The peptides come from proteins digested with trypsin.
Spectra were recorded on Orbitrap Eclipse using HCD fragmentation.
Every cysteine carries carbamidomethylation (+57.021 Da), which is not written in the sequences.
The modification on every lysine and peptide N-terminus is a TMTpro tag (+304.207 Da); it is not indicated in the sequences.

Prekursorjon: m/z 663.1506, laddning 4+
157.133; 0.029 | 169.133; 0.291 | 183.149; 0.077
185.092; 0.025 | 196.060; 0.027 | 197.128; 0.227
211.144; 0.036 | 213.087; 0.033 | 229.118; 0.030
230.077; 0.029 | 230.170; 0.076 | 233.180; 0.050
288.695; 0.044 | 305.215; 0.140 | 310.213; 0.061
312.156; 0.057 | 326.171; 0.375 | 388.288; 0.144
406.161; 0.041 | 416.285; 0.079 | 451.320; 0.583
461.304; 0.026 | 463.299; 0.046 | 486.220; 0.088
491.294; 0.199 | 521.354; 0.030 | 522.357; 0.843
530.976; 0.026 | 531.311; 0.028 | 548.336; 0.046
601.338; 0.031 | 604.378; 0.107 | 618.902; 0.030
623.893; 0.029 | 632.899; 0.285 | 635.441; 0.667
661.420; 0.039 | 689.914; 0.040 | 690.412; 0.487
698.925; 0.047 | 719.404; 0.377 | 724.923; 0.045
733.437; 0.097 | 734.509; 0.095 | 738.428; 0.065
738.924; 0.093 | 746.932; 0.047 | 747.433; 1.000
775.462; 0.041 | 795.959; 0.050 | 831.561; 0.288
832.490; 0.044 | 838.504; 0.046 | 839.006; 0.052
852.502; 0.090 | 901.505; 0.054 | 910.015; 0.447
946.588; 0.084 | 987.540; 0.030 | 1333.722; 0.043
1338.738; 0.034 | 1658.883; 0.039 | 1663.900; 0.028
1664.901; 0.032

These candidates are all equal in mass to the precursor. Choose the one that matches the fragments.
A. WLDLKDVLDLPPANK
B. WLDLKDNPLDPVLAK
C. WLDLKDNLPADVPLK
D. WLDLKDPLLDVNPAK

Candidate B: WLDLKDNPLDPVLAK. Matched b and y ion counts: 7 for A, 17 for B, 10 for C and 9 for D.

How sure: confident, 99%
Labelled peaks: int(PV-28) 169.133; int(PL-28) 183.149; int(DP-28) 185.092; int(PV) 197.128; int(PL) 211.144; int(DP) 213.087; int(LD) 229.118; int(DN) 230.077; whole tag 305.215; int(PVL) 310.213; int(DPV) 312.156; int(PLD) 326.171; y5(2+) 416.285; y1 451.320; a1 463.299; b1 491.294; y2 522.357; int(KD) 548.336; b2 604.378; b5-18(2+) 623.893; b5(2+) 632.899; y3 635.441; int(DLK) 661.420; b6(2+) 690.412; b3 719.404; y4 734.509; b7-18(2+) 738.428; b7-17(2+) 738.924; b7(2+) 747.433; int(LKDN) 775.462; b8(2+) 795.959; y5 831.561; b4 832.490; b9(2+) 852.502; b10-17(2+) 901.505; b10(2+) 910.015; y6 946.588